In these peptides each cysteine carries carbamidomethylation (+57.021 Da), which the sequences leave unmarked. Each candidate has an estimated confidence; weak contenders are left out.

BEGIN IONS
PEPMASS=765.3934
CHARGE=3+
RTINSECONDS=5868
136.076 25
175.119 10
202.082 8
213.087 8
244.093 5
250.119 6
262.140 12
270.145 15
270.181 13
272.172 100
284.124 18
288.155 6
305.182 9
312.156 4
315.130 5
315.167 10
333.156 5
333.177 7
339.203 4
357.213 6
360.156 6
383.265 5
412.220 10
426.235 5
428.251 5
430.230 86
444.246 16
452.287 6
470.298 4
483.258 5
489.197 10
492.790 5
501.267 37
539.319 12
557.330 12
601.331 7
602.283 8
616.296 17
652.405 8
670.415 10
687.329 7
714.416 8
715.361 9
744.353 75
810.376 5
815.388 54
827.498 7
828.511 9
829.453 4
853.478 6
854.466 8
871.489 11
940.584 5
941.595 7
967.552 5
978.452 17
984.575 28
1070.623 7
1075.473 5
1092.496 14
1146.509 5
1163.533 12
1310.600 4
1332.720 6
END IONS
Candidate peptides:
1. SSLK(fo)LLSNLFANYAGADAPADK: strong, 90%
Molecular formula: C102H160N26O34
Calculated mass: 2293.1590 Da
Precursor error: -0.3 ppm
Bonds covered: 17 of 21
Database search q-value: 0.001
Protein: Myosin-7 (Myh7, Q91Z83)
Location: 612-633
Organism: Mus musculus
Observed mass: 2293.158 Da
Ion assignments: [(136.076, "imm(Y)"), (202.082, "int(SN)"), (244.093, "int(GAD)"), (262.140, "y(2)+"), (270.145, "b(3)-H2O+"), (270.181, "int(LK(fo))"), (284.124, "int(DAP)"), (288.155, "b(3)+"), (315.130, "int(AGAD)"), (315.167, "y(3)-H2O+"), (333.156, "int(FAN)"), (333.177, "y(3)+"), (339.203, "int(SLK(fo)-H2O)"), (357.213, "int(SLK(fo))"), (383.265, "int(LK(fo)L)"), (412.220, "y(4)-H2O+"), (426.235, "b(4)-H2O+"), (428.251, "int(LLSN)"), (430.230, "y(4)+"), (444.246, "b(4)+"), (470.298, "int(SLK(fo)L)"), (483.258, "y(5)-H2O+"), (492.790, "b(9)++"), (501.267, "y(5)+"), (539.319, "b(5)-H2O+"), (557.330, "b(5)+"), (616.296, "y(6)+"), (652.405, "b(6)-H2O+"), (670.415, "b(6)+"), (687.329, "y(7)+"), (744.353, "y(8)+"), (815.388, "y(9)+"), (853.478, "b(8)-H2O+"), (854.466, "b(8)-NH3+"), (871.489, "b(8)+"), (967.552, "b(9)-NH3+"), (978.452, "y(10)+"), (984.575, "b(9)+"), (1075.473, "y(11)-NH3+"), (1092.496, "y(11)+"), (1146.509, "y(12)-NH3+"), (1163.533, "y(12)+"), (1310.600, "y(13)+")]

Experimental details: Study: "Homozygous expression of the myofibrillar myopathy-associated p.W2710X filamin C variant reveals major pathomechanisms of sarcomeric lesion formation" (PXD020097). Organism: Mus musculus. Sample conditions: material: soleus muscle fiber sarcoplasm, laser-microdissected; extract: tryptic digest. Protease for the digest: trypsin. Instrument for these spectra: Q Exactive.